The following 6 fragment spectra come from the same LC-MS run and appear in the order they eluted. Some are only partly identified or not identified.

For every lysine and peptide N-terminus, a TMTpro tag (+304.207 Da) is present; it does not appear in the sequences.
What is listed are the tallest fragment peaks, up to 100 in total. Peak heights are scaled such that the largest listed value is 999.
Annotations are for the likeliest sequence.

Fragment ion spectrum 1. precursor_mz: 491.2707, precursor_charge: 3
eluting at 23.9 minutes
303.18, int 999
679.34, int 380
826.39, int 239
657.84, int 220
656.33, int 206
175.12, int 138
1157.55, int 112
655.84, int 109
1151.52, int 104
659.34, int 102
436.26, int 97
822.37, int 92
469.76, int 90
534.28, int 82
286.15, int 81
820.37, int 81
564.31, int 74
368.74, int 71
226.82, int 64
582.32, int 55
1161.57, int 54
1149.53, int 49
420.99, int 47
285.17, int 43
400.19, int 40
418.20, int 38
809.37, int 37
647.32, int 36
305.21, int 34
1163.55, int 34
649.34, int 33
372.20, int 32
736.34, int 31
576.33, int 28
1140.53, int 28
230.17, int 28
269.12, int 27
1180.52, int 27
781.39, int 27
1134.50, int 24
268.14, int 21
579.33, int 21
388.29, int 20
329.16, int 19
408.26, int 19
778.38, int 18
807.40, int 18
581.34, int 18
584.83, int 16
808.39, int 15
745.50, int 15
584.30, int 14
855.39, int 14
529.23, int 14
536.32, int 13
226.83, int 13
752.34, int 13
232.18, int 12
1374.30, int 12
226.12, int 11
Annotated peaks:
175.12  y1
368.74  y3^2+
469.76  y5^2+
534.28  b2
736.34  b4
584.83  b5^2+
286.15  y2-H2O
305.21  cleaved tag
Candidate peptides:
#1 NDSDKER | 45%

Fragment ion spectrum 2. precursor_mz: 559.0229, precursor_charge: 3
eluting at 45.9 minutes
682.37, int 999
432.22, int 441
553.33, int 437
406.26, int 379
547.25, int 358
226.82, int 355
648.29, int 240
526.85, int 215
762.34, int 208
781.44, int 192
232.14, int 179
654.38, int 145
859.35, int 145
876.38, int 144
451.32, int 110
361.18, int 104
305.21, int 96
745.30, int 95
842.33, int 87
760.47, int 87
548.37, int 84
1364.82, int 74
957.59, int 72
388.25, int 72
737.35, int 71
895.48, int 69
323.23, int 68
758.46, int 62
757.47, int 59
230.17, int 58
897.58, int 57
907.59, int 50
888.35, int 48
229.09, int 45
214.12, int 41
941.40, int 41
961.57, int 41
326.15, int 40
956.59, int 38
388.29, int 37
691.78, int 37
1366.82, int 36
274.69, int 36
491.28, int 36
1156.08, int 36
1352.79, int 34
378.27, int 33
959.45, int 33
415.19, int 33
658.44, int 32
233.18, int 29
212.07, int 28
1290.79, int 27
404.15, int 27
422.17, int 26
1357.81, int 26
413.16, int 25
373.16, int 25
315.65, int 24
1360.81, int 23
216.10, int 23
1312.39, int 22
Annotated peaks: none
Candidate peptides: none found

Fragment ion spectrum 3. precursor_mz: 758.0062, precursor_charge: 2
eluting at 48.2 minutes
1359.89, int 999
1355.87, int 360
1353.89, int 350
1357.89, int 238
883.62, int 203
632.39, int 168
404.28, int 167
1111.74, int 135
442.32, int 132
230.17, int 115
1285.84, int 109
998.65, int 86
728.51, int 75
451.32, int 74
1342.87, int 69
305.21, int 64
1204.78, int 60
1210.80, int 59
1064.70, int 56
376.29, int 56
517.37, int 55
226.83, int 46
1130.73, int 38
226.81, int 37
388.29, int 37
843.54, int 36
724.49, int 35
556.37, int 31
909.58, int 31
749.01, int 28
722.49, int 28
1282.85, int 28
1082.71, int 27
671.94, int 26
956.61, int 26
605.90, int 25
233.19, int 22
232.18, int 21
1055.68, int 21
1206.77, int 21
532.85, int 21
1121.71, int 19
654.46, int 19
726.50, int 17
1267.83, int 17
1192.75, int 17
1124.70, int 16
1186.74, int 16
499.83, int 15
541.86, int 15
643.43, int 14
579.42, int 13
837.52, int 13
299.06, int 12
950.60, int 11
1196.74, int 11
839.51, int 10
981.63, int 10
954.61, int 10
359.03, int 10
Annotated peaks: none
Candidate peptides: unidentified

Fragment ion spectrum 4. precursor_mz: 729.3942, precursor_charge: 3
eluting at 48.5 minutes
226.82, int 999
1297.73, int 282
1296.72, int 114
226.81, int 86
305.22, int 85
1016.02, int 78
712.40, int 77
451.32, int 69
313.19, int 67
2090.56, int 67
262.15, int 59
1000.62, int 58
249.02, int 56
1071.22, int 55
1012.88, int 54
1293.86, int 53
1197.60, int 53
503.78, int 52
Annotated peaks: none
Candidate peptides: no peptide assigned

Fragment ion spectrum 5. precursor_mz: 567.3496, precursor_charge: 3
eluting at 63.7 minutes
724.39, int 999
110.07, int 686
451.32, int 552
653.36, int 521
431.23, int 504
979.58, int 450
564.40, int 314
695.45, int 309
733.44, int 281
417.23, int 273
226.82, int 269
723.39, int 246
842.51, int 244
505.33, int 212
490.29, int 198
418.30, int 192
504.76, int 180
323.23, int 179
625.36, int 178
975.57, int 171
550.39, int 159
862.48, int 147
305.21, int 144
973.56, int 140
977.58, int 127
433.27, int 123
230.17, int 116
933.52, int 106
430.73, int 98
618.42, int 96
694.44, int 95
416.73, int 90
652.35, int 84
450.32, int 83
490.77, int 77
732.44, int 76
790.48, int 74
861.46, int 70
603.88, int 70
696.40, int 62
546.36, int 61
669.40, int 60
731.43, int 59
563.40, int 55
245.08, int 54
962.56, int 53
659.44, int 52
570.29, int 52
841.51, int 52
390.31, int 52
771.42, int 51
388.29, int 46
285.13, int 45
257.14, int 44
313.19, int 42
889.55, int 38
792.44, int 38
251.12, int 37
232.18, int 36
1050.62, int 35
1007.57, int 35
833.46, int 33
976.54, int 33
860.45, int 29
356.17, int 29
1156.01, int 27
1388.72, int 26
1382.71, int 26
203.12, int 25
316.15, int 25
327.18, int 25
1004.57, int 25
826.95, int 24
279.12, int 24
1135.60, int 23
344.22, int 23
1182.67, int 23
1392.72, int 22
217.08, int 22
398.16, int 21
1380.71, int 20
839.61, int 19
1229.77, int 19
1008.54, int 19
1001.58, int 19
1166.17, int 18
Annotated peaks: none
Candidate peptides: none found

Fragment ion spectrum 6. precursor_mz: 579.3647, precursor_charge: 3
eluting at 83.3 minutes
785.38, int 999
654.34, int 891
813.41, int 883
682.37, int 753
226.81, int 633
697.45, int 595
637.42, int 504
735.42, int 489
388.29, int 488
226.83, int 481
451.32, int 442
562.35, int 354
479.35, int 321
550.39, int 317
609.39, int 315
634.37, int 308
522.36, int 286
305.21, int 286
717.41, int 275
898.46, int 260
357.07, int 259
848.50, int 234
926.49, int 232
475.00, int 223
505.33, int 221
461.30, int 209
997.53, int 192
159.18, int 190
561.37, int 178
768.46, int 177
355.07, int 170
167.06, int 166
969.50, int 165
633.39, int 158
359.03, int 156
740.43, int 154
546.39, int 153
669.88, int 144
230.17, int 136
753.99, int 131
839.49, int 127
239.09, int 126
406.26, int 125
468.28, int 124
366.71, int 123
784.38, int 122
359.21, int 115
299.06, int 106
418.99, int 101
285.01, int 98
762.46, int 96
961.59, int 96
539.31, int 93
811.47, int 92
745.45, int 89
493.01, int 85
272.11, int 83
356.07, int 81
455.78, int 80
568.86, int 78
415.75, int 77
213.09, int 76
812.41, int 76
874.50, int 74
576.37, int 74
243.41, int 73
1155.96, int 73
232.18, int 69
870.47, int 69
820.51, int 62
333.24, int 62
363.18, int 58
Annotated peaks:
406.26  b1
505.33  b2
634.37  b3
735.42  b4
848.50  b5
961.59  b6
697.45  b7^2+
753.99  b8^2+
213.09  y2-NH3
717.41  b4-H2O
820.51  a5
305.21  cleaved tag
Candidate peptides:
#1 TVETLLKLNP | 90%
Calculated monoisotopic mass: 1735.0741 Da
Cleavages seen: 8 of 9
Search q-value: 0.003
Protein's organism: Bdellovibrio bacteriovorus
Order not shown by the fragments: N9-P10

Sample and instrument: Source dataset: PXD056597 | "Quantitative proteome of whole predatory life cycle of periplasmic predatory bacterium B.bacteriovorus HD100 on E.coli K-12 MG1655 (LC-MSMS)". Organism: Bdellovibrio bacteriovorus HD100. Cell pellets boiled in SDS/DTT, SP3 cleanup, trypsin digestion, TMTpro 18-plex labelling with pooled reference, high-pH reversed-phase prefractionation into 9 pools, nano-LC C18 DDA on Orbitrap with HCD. Recorded for this sample: strain: HD100 and K-12 MG1655; material: cell pellet; genotype: wild type; medium: Ca/HEPES buffer. The digestion used trypsin. The instrument in this experiment was Orbitrap Fusion Lumos.